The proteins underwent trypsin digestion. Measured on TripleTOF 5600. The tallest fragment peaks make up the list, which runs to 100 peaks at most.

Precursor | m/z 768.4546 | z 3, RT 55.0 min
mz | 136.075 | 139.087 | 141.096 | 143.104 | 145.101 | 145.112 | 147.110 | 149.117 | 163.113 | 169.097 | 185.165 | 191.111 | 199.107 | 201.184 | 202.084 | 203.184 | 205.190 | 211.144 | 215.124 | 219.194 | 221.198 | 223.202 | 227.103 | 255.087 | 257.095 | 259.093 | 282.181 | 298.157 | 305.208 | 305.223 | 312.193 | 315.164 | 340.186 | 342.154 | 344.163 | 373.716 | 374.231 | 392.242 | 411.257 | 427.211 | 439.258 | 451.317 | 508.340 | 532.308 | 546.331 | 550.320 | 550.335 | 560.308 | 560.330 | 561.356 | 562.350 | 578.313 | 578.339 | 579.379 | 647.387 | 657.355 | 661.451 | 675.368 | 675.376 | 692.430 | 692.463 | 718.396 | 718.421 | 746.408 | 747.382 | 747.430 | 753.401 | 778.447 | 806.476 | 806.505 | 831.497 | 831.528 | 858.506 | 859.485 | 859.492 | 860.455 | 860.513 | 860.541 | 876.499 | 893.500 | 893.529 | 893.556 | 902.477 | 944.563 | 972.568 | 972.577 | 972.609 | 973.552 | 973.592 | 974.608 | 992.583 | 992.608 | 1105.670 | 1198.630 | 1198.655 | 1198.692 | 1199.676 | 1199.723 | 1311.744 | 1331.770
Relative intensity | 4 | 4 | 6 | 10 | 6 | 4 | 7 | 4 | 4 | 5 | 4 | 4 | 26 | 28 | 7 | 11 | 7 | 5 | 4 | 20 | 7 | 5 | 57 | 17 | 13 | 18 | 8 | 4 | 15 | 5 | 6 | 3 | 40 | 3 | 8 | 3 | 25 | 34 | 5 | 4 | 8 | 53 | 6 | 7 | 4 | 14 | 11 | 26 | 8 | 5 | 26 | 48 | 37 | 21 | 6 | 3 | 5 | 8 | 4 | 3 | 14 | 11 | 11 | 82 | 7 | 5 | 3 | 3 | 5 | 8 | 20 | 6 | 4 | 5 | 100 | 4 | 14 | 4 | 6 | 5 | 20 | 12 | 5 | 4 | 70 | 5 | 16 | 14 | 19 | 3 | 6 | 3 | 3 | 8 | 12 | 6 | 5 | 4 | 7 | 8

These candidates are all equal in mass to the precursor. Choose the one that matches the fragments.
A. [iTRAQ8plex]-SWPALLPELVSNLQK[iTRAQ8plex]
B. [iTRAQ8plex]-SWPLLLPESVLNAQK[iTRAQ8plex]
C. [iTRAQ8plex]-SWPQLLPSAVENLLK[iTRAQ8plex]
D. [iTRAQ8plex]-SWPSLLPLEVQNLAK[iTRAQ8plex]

A. The number of matched b and y ions is 16 for A, 5 for B, 4 for C and 6 for D.

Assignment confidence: almost certain
Peak labels:
- y1 +K[iTRAQ8plex], 451.317
- y2 +Q, 579.379
- y3 +L, 692.463
- y4 +N, 806.505
- y5 +S, 893.529
- y6 +V, 992.608
- y7 +L, 1105.670
- y9 +PE, 1331.770
- b1 +[iTRAQ8plex]-S, 392.242
- b2 +W, 578.313
- b3 +P, 675.376
- b4 +A, 746.408
- b5 +L, 859.492
- b6 +L, 972.577
- b8 +PE, 1198.692
- b9 +L, 1311.744
- y2-NH3, 562.350
- y5-NH3, 876.499
- y6-H2O, 974.608
- y12-NH3++, 806.476
- b2-H2O, 560.308
- b3-H2O, 657.355
- a2, 550.335
- a3, 647.387
- a5, 831.497
- internal PAL, 282.181
- internal SNL, 315.164
- internal LPE, 340.186
- cleaved tag, 305.208